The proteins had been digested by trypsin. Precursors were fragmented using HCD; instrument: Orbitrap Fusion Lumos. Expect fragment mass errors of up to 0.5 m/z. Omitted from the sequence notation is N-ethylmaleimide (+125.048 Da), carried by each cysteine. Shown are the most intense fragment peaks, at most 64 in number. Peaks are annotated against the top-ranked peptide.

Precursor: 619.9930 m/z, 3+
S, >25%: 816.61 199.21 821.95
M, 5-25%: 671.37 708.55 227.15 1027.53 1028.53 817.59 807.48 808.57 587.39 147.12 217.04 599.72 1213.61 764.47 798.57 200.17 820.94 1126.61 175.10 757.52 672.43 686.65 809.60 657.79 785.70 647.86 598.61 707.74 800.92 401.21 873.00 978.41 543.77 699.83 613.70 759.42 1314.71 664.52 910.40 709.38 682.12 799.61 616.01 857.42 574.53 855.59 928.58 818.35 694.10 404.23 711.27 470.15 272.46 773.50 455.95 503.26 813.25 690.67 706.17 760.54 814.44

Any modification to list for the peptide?
No, nothing to report.

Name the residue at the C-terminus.
K (lysine).

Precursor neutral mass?
1856.957 Da, from (m/z − 1.00728) × 3.

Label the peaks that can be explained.
- 147.12: y1 +K
- 671.37: y6
- 1027.53: y8 +CK
- 1126.61: y9 +V
- 1213.61: y10 +S
- 1314.71: y11 +T
- 657.79: y11²⁺
- 708.55: y12²⁺ +T
- 816.61: y14²⁺ +SE
- 873.00: y15²⁺ +I
- 227.15: b2 +LI
- 820.94: b14²⁺
- 807.48: y14-H2O²⁺
- 199.21: a2
- 672.43: y6 iso1

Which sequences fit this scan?
LISETTSVCKPEQVAK (0.99)

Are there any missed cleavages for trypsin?
The peptide contains none.

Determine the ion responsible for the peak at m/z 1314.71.
m/z 1314.71: y11, the last 11 residues (TSVCKPEQVAK), charge 1+.

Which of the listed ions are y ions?
y1, y6, y8, y9, y10, y11, y12, y14 and y15.

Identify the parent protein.
3-ketodihydrosphingosine reductase (KDSR, Q06136, Homo sapiens), residues 237 to 252.